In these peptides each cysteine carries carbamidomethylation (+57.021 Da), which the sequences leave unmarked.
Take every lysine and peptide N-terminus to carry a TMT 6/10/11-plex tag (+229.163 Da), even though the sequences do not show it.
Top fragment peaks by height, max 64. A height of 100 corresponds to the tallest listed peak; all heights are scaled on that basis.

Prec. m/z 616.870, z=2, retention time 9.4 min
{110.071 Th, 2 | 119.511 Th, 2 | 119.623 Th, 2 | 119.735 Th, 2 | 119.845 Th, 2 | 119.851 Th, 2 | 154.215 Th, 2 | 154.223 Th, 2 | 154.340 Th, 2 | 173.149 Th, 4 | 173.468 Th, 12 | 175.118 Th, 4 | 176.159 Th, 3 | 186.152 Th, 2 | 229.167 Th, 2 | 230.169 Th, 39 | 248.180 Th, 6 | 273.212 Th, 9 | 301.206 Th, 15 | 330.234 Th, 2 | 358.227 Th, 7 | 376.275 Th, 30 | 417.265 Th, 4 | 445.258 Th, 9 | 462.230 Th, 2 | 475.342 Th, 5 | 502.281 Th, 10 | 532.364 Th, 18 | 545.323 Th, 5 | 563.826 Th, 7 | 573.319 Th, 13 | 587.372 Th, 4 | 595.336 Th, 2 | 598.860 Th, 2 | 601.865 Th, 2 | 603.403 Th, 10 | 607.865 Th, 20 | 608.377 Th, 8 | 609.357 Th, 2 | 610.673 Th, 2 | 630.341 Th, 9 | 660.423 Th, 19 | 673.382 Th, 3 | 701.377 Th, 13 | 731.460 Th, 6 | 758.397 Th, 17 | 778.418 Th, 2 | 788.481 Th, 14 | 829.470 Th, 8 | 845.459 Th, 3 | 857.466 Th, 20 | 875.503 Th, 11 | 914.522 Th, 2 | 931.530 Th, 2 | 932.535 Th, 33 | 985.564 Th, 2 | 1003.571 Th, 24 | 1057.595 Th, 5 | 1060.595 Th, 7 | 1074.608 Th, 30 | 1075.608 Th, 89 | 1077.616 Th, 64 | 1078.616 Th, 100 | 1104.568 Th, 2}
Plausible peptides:
  AGSGAGAGVK | very high
Molecular formula: C47[13C]8H95N13[15N]2O16
Calculated mass: 1231.7290 Da
Neutral mass: 1231.725 Da
Residues the ladder does not order: none
Peak labels:
230.169 cleaved tag
273.212 a1+
301.206 b1+
330.234 a2+
358.227 b2+
376.275 y1+
417.265 a3+
445.258 b3+
475.342 y2+
502.281 b4+
532.364 y3+
545.323 a5+
573.319 b5+
603.403 y4+
607.865 parent-H2O++
630.341 b6+
660.423 y5+
673.382 a7+
701.377 b7+
731.460 y6+
758.397 b8+
788.481 y7+
829.470 a9+
857.466 b9+
914.522 y9-H2O+
932.535 y9+

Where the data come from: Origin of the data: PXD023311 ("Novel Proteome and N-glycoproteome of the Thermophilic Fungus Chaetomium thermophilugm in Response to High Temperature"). The sample material stems from Thermochaetoides thermophila. The sample: strain: CGMCC 3.17990; material: mycelium; medium: CCM medium; time: 3 days growth; temperature: 30, 50 and 55 °C mixed in one TMT set; fraction: 10. The peptides come from proteins digested with trypsin. Fragmentation by HCD; spectra measured on Q Exactive Plus.